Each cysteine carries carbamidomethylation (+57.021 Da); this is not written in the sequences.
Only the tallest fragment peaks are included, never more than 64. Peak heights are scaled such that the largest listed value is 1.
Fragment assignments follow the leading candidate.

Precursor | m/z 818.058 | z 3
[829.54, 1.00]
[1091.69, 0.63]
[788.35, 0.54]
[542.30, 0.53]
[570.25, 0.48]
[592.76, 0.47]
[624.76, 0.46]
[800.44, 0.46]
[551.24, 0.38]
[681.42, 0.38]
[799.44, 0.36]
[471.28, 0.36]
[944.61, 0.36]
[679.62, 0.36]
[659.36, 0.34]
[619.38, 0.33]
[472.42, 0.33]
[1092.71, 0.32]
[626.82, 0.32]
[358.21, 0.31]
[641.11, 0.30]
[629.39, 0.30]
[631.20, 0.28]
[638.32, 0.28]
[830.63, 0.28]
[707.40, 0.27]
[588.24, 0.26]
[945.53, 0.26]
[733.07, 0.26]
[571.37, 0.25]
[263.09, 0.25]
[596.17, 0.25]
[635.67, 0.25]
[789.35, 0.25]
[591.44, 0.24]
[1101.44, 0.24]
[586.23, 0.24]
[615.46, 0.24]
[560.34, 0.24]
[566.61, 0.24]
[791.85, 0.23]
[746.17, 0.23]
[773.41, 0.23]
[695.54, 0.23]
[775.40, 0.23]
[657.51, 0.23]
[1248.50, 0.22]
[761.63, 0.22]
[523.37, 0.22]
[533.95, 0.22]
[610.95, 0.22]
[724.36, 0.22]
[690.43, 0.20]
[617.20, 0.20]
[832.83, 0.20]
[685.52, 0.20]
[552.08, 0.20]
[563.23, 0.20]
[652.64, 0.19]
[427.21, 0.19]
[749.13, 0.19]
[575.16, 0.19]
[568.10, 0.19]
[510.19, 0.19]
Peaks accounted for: 829.54 -> y7+, 1091.69 -> y9+, 788.35 -> b7+, 624.76 -> b11++, 551.24 -> b10++, 681.42 -> b12++, 799.44 -> y20+++, 471.28 -> b4+, 944.61 -> y8+, 659.36 -> b6+, 619.38 -> y5+, 472.42 -> y4+, 1092.71 -> y9+ isotope, 830.63 -> y7+ isotope, 707.40 -> y18+++, 945.53 -> y8+ isotope, 789.35 -> b7+ isotope, 1101.44 -> b10+, 1248.50 -> b11+, 510.19 -> b5-H2O+
Rank 1: GM[+15.9949]EHGMEPTDM[+15.9949]LFDPLFLVIK
Conf.: 65%
Competing matches: GMEHGM[+15.9949]EPTDM[+15.9949]LFDPLFLVIK [30%]
Observed mass: 2451.152 Da

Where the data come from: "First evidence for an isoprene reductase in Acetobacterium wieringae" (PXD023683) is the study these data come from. Experimental condition: organism: enrichment culture (Acetobacterium wieringae and Comamonas sp.); material: cells; medium: H2/bicarbonate minimal medium; treatment: isoprene; time: 10 days. Protease for the digest: trypsin. Run on Orbitrap Fusion Lumos, fragmented with HCD. MS2 resolution: low (0.5 m/z tolerance).